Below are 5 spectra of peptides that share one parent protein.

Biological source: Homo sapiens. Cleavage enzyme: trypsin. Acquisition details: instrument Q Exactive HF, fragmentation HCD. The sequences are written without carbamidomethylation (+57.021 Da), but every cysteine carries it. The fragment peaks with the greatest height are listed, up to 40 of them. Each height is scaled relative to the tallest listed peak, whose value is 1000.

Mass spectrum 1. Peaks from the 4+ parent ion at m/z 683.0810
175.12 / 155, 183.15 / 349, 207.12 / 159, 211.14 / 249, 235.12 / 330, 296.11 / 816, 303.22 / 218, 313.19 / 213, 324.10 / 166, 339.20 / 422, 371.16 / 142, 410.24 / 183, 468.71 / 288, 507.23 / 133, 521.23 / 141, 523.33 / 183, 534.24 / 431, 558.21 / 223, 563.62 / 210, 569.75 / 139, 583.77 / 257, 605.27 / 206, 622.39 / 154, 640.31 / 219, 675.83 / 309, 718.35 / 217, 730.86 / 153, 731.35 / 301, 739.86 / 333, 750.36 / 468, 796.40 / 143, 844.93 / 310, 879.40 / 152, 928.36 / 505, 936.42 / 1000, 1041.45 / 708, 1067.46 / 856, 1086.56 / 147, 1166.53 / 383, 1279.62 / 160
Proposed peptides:
- CYPHPGSELPLQALVMGEGTCEKR	secure, 99%
What each peak is:
175.12: y1
183.15: internal LP-CO
207.12: internal PH-CO
211.14: internal LP
235.12: internal PH
296.11: a2
303.22: y2
313.19: internal LQA
324.10: b2
339.20: internal PLQ
371.16: internal PGSE
410.24: internal PLQA
468.71: y8^2
521.23: b9^2
523.33: internal PLQAL
534.24: y9^2
558.21: b4
563.62: y15^3
569.75: b10^2
583.77: y10^2
605.27: internal PHPGSE
622.39: internal PLQALV
640.31: y11^2
675.83: y12^2
730.86: y13-H2O^2
731.35: y13-NH3^2
739.86: y13^2
750.36: y6
796.40: y14^2
844.93: y15^2
879.40: y7
928.36: b8
936.42: y8
1041.45: b9
1067.46: y9
1086.56: y20^2
1166.53: y10
1279.62: y11

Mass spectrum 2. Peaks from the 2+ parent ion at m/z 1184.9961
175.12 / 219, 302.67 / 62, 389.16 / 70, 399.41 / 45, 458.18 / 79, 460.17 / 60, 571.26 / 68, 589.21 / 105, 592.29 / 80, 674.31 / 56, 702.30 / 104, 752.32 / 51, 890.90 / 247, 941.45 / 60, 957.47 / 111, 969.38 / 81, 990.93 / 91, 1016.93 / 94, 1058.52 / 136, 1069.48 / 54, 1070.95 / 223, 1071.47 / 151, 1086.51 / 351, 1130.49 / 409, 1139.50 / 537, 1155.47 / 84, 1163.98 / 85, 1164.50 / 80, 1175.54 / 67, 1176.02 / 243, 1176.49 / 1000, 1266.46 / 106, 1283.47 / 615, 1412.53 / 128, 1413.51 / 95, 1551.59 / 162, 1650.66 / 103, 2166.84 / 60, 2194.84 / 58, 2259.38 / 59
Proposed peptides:
- MPCAELVREPGCGCCSVCAR	secure, 99%
What each peak is:
175.12: y1
389.16: y3-NH3
460.17: b4
571.26: internal PCAEL
589.21: b5
592.29: y5
702.30: b6
752.32: y6
890.90: y15^2
957.47: b8
969.38: y8
990.93: y17^2
1058.52: a9
1069.48: b9-NH3
1070.95: y18^2
1086.51: b9
1176.49: precursor-NH3^2
1266.46: y11-NH3
1283.47: y11
1412.53: y12
1551.59: y13-NH3
1650.66: y14-NH3
2194.84: b19

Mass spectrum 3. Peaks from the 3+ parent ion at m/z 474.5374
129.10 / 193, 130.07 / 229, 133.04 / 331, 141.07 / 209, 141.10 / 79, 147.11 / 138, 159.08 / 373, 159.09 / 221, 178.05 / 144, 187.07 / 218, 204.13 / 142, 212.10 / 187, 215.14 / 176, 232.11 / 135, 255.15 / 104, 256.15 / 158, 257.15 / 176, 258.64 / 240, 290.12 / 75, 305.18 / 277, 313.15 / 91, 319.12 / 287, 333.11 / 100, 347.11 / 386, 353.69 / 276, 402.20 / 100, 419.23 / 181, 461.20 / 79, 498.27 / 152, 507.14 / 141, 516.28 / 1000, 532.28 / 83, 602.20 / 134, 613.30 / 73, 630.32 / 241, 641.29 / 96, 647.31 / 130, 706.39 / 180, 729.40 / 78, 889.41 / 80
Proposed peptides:
- GECWCVNPNTGK	secure, 99%
What each peak is:
129.10: y1-H2O
133.04: immonium C(cam)
147.11: y1
159.08: a2
159.09: immonium W
187.07: b2
204.13: y2
212.10: internal NP
258.64: y5^2
305.18: y3
313.15: internal PNT
347.11: b3
402.20: y4-NH3
419.23: y4
498.27: y5-H2O
516.28: y5
613.30: y6-NH3
630.32: y6
729.40: y7
889.41: y8

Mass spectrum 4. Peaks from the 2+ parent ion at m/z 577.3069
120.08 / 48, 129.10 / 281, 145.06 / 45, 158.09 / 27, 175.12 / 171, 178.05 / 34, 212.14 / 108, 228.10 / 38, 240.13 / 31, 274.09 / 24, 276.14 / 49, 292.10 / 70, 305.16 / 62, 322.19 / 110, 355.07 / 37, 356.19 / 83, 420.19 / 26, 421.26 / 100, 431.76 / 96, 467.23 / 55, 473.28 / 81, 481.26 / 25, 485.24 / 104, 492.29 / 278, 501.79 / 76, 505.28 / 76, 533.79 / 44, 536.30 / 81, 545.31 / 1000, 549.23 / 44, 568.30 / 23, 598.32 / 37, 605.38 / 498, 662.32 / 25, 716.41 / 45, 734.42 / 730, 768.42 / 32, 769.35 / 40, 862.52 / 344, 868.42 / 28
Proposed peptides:
- SGM[Oxidation]KELAVFR	secure, 99%
What each peak is:
120.08: immonium F
145.06: b2
158.09: y1-NH3
175.12: y1
228.10: b3-CH4SO
274.09: b3-H2O
276.14: internal M[Oxidation]K
292.10: b3
305.16: y2-NH3
322.19: y2
356.19: b4-CH4SO
420.19: b4
421.26: y3
431.76: y7^2
473.28: y8-CH4SO^2
485.24: b5-CH4SO
492.29: y4
501.79: y9-CH4SO^2
505.28: y8^2
533.79: y9^2
545.31: precursor-CH4SO^2
549.23: b5
568.30: precursor-H2O^2
598.32: b6-CH4SO
605.38: y5
662.32: b6
716.41: y6-H2O
734.42: y6
768.42: b8-CH4SO
862.52: y7

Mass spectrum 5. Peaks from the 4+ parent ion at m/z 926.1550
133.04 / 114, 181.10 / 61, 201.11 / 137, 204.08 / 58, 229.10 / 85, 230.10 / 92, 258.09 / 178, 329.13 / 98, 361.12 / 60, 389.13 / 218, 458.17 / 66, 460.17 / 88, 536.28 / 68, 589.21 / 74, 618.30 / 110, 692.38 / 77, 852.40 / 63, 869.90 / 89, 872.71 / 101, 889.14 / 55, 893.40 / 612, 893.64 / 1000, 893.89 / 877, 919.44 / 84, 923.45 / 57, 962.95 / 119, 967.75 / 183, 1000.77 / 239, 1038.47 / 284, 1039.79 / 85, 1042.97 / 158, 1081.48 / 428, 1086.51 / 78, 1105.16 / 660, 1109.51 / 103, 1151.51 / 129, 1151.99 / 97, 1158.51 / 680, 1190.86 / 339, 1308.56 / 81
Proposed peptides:
- MPCAELVREPGCGCCSVCARLEGEACGVYTPR	secure, 99%
What each peak is:
133.04: immonium C(cam)
201.11: a2
229.10: b2
230.10: internal PC-CO
258.09: internal PC
329.13: internal PCA
361.12: internal CAE
389.13: b3
458.17: internal PCAE
460.17: b4
536.28: y4
589.21: b5
692.38: y6
852.40: y7
869.90: y15^2
872.71: y23^3
893.40: y31^4
893.64: y31^4 iso1
893.89: y31^4 iso2
919.44: y16^2
923.45: y8
962.95: y17^2
967.75: y25^3
1000.77: y26^3
1038.47: y27^3
1042.97: y18^2
1081.48: y28^3
1086.51: b9
1105.16: y29^3
1109.51: y10
1151.51: y20^2
1158.51: y30^3
1190.86: y31^3
1308.56: y23^2

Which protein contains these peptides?
Insulin-like growth factor-binding protein 2 (IGFBP2, P18065).

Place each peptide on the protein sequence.
MPCAELVREPGCGCCSVCAR (73-92), MPCAELVREPGCGCCSVCARLEGEACGVYTPR (73-104), CYPHPGSELPLQALVMGEGTCEKR (111-134), SGMKELAVFR (183-192), GECWCVNPNTGK (281-292).

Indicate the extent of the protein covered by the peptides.
Together they cover 78 out of 325 residues (24%).